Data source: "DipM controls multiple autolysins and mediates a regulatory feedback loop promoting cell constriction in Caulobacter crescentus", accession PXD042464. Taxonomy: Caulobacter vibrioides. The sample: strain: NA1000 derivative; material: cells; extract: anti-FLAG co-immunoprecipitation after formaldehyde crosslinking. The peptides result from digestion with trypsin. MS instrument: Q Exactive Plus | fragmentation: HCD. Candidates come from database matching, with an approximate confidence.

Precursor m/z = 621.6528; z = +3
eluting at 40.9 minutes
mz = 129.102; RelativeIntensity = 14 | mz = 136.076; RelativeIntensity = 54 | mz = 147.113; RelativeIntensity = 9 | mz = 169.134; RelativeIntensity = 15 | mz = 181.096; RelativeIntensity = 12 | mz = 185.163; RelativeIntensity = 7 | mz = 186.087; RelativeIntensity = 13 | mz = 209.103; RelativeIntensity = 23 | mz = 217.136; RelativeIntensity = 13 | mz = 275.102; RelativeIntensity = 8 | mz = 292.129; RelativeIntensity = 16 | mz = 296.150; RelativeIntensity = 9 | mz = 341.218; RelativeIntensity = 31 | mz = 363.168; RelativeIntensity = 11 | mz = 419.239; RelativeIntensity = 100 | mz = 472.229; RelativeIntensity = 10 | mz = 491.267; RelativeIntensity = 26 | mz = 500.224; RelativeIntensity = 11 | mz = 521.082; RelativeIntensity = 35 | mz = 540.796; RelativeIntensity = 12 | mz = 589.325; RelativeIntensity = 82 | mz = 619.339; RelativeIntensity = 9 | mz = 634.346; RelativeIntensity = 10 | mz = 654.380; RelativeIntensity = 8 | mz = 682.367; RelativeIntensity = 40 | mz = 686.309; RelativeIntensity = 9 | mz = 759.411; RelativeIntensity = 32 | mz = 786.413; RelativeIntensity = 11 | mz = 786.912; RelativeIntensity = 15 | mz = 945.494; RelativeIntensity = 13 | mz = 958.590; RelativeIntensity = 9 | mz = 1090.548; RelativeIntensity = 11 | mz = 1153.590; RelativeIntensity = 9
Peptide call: YQAHWPVPPRPDFRP
Assignment confidence: firm
Also possible: -
Chemical formula: C89H123N25O20 | Precursor mass error: -0.6 ppm | Protein: DUF1353 domain-containing protein (CCNA_00582, A0A0H3C5T5) | Position in protein: 171-185 | Taxon: Caulobacter vibrioides | Observed mass: 1861.937 Da
What each peak is:
mz,ion
419.239,y3
491.267,y8++
540.796,y9++
589.325,y10++
682.367,y11++
786.413,y13++
292.129,b2
363.168,b3
500.224,b4
686.309,b5
275.102,b2-NH3
472.229,a4
209.103,int. AH
136.076,Imm-Y
786.912,y13++ isotope